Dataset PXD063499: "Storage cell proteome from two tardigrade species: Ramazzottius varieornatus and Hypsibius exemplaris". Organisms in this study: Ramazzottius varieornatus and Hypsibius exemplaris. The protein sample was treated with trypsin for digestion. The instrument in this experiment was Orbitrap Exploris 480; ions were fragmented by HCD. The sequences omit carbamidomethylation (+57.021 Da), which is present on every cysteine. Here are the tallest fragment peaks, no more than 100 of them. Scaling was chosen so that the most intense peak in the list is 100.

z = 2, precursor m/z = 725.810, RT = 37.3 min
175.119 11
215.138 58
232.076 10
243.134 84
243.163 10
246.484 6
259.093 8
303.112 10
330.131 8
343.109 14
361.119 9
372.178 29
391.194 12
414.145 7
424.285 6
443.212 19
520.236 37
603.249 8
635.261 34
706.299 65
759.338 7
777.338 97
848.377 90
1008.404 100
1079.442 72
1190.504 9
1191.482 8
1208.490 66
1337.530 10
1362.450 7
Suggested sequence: LEEACAAADESER (near certain, 99%)
PTMs: only the fixed ones | Formula: C56H91N17O26S | Calculated mass: 1449.6042 Da | Bonds covered: 11 of 12 | Neutral mass: 1449.605 Da | Order not shown by the fragments: S11-E12
Assigned peaks: 175.119 is y_1, 215.138 is a_2, 232.076 is internal-AC, 243.134 is b_2, 259.093 is internal-EE, 303.112 is internal-ACA, 330.131 is internal-EEA, 343.109 is internal-EAC-H2O, 361.119 is internal-EAC, 372.178 is b_3, 391.194 is y_3, 443.212 is b_4, 520.236 is y_4, 603.249 is b_5, 635.261 is y_5, 706.299 is y_6, 777.338 is y_7, 848.377 is y_8, 1008.404 is y_9, 1079.442 is y_10, 1208.490 is y_11, 1337.530 is y_12